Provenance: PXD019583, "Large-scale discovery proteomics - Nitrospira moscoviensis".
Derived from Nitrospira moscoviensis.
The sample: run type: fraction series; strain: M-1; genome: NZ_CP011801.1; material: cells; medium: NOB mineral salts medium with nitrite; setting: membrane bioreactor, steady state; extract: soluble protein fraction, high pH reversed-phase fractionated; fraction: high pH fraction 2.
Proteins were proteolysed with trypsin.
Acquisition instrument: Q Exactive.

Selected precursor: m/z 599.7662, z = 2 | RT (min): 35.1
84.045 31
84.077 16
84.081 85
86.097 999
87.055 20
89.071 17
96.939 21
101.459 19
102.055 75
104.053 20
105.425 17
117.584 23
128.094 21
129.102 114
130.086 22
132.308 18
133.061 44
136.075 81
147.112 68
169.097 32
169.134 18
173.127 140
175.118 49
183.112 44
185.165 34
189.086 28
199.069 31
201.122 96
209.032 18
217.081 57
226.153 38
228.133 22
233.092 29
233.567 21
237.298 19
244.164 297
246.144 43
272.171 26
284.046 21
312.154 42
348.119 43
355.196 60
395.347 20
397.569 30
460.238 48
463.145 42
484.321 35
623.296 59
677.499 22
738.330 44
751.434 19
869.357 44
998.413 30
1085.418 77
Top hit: ISEMDYSEPK, probability 99%
Chemical formula: C51H79N11O20S
Calculated mass: 1197.5224 Da
Share of listed intensity explained: 77%
Cleavages seen: 6 of 9
From protein: CBS domain-containing protein (NITMOv2_1735, A0A0K2GB32)
Position in protein: 131-140
Order taken from the database: I1-S2, E3-M4, S7-E8
Peaks accounted for:
84.045 31 E-H2O immonium
84.077 16 ?
84.081 85 K-NH3 immonium
86.097 999 L/I immonium
87.055 20 ?
89.071 17 ?
96.939 21 ?
101.459 19 ?
102.055 75 E immonium
104.053 20 M immonium
105.425 17 ?
117.584 23 ?
128.094 21 ?
129.102 114 y1-H2O
130.086 22 y1-NH3
132.308 18 ?
133.061 44 ?
136.075 81 Y immonium
147.112 68 y1
169.097 32 ?
169.134 18 ?
173.127 140 a2
175.118 49 ?
183.112 44 b2-H2O
185.165 34 ?
189.086 28 int SE-CO
199.069 31 int SE-H2O
201.122 96 b2
209.032 18 ?
217.081 57 int SE
226.153 38 y2-H2O
228.133 22 ?
233.092 29 ?
233.567 21 ?
237.298 19 ?
244.164 297 y2
246.144 43 ?
272.171 26 ?
284.046 21 ?
312.154 42 y5(2+)
348.119 43 int SEM
355.196 60 y3-H2O
395.347 20 ?
397.569 30 ?
460.238 48 y4
463.145 42 int SEMD
484.321 35 ?
623.296 59 y5
677.499 22 ?
738.330 44 y6
751.434 19 ?
869.357 44 ?
998.413 30 y8
1085.418 77 ?